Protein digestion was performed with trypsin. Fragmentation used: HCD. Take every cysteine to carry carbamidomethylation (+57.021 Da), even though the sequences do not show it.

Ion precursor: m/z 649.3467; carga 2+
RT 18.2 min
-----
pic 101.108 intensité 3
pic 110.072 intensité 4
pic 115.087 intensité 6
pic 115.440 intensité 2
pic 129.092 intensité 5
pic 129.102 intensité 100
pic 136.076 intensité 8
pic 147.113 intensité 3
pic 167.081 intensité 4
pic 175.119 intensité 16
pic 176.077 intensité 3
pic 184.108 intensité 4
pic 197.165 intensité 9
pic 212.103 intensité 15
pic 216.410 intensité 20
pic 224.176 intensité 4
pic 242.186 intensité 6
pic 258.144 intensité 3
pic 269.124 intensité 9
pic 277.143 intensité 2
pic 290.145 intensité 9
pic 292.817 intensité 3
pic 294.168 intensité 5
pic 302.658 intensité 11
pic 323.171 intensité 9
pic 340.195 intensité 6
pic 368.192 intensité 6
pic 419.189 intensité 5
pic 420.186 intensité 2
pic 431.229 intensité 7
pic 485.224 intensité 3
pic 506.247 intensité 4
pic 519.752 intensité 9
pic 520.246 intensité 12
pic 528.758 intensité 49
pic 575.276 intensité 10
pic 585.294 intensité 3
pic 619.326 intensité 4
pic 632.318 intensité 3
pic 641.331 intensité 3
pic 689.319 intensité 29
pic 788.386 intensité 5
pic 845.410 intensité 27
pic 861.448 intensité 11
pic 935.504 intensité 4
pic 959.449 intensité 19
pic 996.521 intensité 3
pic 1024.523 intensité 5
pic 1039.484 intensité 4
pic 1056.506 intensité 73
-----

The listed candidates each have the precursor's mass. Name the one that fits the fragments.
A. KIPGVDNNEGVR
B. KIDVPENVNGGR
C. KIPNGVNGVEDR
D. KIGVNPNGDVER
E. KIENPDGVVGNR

Answer C: KIPNGVNGVEDR.

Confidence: firm, 99%
Annotation:
mz,ion
101.108,a1+
175.119,y1+
184.108,internal PN-CO
212.103,internal PN
224.176,b2-H2O+
242.186,b2+
269.124,internal PNG
290.145,y2+
368.192,internal PNGV
419.189,y3+
519.752,y10-H2O++
520.246,y10-NH3++
528.758,y10++
575.276,y5+
585.294,y11++
689.319,y6+
788.386,y7+
845.410,y8+
959.449,y9+
1039.484,y10-NH3+
1056.506,y10+